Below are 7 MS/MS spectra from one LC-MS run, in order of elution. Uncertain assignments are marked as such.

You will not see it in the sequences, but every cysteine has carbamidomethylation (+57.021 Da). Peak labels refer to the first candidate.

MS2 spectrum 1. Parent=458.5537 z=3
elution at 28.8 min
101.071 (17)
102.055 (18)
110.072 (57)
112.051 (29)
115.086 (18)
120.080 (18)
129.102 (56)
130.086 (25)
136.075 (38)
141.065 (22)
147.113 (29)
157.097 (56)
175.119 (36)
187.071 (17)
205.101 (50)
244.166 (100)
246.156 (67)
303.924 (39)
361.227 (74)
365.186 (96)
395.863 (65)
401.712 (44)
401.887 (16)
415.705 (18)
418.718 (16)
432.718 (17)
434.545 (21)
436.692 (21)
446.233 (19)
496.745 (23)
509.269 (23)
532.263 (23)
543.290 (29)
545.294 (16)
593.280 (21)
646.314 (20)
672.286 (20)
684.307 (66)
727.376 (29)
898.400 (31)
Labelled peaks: y1-H2O = 129.10, y1-NH3 = 130.09, y1 = 147.11, a2 = 205.10, y2 = 244.17, y7^2+ = 415.71
Leading candidate: TMVDPNSRNDPK
Match confidence: strong, 90%
Modifications: none
Intensity explained: 20%

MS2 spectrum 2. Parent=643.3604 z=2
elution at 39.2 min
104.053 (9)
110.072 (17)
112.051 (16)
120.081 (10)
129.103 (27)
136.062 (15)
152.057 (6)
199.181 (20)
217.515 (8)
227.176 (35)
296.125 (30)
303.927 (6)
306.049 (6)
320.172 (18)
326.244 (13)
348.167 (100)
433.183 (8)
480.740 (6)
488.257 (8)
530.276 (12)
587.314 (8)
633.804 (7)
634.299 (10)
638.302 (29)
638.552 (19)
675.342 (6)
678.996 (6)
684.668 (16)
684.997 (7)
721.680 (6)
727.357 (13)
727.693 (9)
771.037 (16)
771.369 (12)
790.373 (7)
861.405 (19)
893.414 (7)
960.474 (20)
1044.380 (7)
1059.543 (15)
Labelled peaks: y1-H2O = 129.10, a2 = 199.18, b2 = 227.18, b3 = 326.24, y9^2+ = 480.74, y10^2+ = 530.28, y6 = 675.34, y7 = 790.37, y8 = 861.41, y9 = 960.47, y10 = 1059.54
Leading candidate: ILVVADNNKDGK
Match confidence: strong, 90%
Modifications: none
Intensity explained: 30%

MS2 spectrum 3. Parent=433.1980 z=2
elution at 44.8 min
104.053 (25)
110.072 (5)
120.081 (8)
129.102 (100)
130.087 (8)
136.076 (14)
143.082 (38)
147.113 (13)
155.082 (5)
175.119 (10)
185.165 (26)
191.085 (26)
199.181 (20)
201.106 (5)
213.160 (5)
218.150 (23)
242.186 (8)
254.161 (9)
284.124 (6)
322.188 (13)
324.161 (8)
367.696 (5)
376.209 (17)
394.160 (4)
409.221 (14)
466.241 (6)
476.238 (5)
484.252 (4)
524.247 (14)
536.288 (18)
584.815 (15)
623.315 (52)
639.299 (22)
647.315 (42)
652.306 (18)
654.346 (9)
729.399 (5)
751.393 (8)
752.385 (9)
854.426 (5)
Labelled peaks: imm. M = 104.05, imm. Y = 136.08, a2 = 191.09, y5^2+ = 324.16, y3 = 394.16, y5 = 647.32
Leading candidate: SMPRPDY
Match confidence: moderate, 75%

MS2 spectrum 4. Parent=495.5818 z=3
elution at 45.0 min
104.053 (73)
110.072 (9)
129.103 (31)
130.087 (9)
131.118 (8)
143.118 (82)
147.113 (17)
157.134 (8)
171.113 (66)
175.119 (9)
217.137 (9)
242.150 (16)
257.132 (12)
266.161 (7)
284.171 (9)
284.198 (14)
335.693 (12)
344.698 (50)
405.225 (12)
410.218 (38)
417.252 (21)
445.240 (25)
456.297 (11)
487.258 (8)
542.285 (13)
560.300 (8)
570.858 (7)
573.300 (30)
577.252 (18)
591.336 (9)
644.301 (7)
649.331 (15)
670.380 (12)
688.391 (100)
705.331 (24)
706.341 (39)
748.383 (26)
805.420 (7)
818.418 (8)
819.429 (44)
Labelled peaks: imm. H = 110.07, y1 = 175.12, y5 = 577.25, b6-H2O = 649.33
Leading candidate: HEVTVTLQCAGNR
Match confidence: weak, 60%

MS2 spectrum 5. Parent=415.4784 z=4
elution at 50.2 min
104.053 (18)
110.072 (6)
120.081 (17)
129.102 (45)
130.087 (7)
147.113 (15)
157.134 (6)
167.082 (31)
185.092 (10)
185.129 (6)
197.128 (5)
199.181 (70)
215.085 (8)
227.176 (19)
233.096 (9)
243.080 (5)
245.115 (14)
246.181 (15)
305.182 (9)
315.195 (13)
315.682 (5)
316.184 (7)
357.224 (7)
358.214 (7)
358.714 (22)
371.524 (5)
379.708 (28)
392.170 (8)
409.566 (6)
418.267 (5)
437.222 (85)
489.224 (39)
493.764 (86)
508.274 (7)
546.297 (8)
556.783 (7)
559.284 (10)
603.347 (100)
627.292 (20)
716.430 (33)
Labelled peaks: imm. M = 104.05, imm. F = 120.08, y1-H2O = 129.10, y1-NH3 = 130.09, y1 = 147.11, y2 = 246.18, y4 = 508.27
Leading candidate: IKPGSMGKPSPAFDVK
Match confidence: weak, 60%
Probable co-eluting peptide: LLGQISAK (2+, m/z 415.26): b2 = 227.18, y3 = 305.18, y4 = 418.27, y6 = 603.35, y7 = 716.43

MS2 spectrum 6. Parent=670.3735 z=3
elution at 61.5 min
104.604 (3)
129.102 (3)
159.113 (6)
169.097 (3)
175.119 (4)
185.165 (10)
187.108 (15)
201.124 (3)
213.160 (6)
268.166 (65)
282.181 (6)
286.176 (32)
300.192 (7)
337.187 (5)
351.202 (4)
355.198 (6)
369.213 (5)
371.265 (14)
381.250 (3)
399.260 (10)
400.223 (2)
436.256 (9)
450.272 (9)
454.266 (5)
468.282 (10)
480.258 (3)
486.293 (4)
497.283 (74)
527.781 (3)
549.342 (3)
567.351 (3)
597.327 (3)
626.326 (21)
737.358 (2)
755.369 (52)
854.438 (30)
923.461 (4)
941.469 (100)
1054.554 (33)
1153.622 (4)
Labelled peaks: y1-H2O = 129.10
Leading candidate: AKIVLANDPDADRLAVAEK
Match confidence: weak, 40%
Probable co-eluting peptide: VSVISVEEPPQR (2+, m/z 670.37): y1 = 175.12, b2 = 187.11, b3 = 286.18, b4 = 399.26, b5 = 486.29, y4 = 497.28, y5 = 626.33, y6 = 755.37, y7 = 854.44, y8 = 941.47, y9 = 1054.55, y10 = 1153.62

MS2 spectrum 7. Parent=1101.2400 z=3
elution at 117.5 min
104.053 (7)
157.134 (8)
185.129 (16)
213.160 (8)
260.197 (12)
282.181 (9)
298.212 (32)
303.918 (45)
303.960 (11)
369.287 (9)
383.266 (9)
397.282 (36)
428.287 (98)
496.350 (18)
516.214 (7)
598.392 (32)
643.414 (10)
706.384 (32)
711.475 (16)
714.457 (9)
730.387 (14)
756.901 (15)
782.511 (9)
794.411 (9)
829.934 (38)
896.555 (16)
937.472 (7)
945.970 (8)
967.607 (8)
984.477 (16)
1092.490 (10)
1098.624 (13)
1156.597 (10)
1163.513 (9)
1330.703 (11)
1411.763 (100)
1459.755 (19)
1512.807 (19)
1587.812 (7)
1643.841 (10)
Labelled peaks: imm. M = 104.05, a2 = 157.13, b2 = 185.13, internal LV = 213.16, y2 = 260.20, internal LPA = 282.18, b3 = 298.21, a4 = 369.29, b4 = 397.28, y4 = 428.29, b5 = 496.35, internal PSEMA = 516.21, y6 = 598.39, b6 = 643.41, y14^2+ = 706.38, y7 = 711.48, b7 = 714.46, b13^2+ = 730.39, y15^2+ = 756.90, y8 = 782.51, b14^2+ = 794.41, b15^2+ = 829.93, y9 = 896.56, b17-NH3^2+ = 937.47, b17^2+ = 945.97, y10 = 967.61, y11 = 1098.62, b12 = 1330.70, y14 = 1411.76, b13 = 1459.76, y15 = 1512.81, b14 = 1587.81, y16 = 1643.84
Leading candidate: AILVVFANKQDMEQAMTPSEMANALGLPALK
Match confidence: very strong, 99%
Modifications: none
Intensity explained: 86%

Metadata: The sample was sourced from Mus musculus. Experimental condition: genotype: wild type; health: healthy. The peptides come from proteins digested with trypsin. Mass spectrometer Q Exactive HF-X, fragmentation HCD.